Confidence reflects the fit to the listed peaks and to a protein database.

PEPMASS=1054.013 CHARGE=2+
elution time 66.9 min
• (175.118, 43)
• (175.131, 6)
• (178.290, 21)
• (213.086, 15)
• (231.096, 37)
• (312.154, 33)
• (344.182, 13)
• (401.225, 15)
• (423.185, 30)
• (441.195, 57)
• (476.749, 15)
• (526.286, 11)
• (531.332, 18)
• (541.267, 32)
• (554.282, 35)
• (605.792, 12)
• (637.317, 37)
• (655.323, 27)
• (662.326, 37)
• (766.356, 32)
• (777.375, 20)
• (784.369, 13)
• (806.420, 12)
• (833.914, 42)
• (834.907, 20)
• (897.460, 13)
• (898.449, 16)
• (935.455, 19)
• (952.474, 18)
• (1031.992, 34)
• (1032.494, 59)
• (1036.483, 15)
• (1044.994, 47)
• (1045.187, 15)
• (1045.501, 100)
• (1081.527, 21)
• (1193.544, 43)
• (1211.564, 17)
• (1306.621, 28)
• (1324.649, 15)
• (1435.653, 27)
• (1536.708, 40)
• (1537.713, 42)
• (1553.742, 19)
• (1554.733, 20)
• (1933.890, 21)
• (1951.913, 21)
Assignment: (-17.03)-QVTEITEIEEEYEISRR 0.99
Modifications: cyclisation to pyroglutamate on the N-terminus
Formula: C90H143N23O35
Monoisotopic mass: 2106.0117 Da
Backbone bonds with an ion: 10 of 16
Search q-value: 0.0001
Source protein: Titin (Ttn, A2ASS6)
Organism: Mus musculus
Annotation:
175.118 y1
213.086 int. TE-H2O
231.096 int. TE
312.154 b3
344.182 int. TEI
401.225 y3-NH3
423.185 b4-H2O
441.195 b4
526.286 a5
531.332 y4
541.267 y8 2+
554.282 b5
605.792 y9 2+
637.317 b6-H2O
655.323 b6
662.326 y10 2+
766.356 b7-H2O
777.375 y12 2+
784.369 b7
806.420 y6-NH3
833.914 y13 2+
897.460 b8
898.449 y14 2+
935.455 y7-NH3
952.474 y7
1044.994 precursor-H2O 2+
1045.501 precursor-NH3 2+
1081.527 y8
1193.544 y9-NH3
1306.621 y10-NH3
1435.653 y11-NH3
1536.708 y12-NH3
1537.713 y12-NH3 isotope
1553.742 y12
1554.733 y12 isotope

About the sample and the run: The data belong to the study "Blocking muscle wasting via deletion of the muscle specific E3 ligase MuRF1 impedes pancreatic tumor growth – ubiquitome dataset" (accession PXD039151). Organism(s): Mus musculus. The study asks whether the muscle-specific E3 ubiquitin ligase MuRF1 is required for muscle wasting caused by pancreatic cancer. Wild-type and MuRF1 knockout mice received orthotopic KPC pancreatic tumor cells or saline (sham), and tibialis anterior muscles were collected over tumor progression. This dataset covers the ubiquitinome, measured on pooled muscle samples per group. Experimental condition: material: tibialis anterior muscle (pooled); extract: diGly (K-ε-GG) ubiquitin remnant peptide enrichment. Protein digestion was performed with trypsin. Spectra were acquired by HCD fragmentation; the instrument was Orbitrap Fusion Lumos.